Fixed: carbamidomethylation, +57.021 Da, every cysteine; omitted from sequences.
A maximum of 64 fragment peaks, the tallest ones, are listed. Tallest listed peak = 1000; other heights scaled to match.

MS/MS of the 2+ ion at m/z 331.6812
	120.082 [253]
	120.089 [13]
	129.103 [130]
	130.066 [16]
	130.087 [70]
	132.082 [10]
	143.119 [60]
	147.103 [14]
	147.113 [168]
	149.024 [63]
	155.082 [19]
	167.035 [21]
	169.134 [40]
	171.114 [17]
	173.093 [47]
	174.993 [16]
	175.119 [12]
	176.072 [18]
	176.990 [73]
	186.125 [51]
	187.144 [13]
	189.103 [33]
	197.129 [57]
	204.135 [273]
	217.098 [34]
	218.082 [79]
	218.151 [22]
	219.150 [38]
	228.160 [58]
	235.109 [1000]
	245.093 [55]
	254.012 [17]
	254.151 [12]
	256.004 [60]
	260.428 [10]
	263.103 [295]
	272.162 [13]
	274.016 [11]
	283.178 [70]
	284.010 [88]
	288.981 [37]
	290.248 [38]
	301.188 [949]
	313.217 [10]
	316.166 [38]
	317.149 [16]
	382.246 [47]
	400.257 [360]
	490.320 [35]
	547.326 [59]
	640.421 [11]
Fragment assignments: y1 at 147.113, y2 at 204.135, y3 at 301.188, y4 at 400.257, y5 at 547.326, b2 at 263.103, y1-H2O at 129.103, y1-NH3 at 130.087, y2-H2O at 186.125, y3-H2O at 283.178, y4-H2O at 382.246, b2-H2O at 245.093, a2 at 235.109, int PG at 155.082, int VP-CO at 169.134, int VP at 197.129, int VPG at 254.151, F immonium at 120.082
Sequences that fit:
- N[+0.9840]FVPGK (near certain)
Modifications: deamidation on N1; Monoisotopic mass: 661.3435 Da; Cleavages seen: 5 of 5; Precursor neutral mass: 661.348 Da; Stretches of unproven order: none

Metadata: Material from Homo sapiens was analysed. The peptides come from proteins digested with trypsin. Acquired with HCD fragmentation.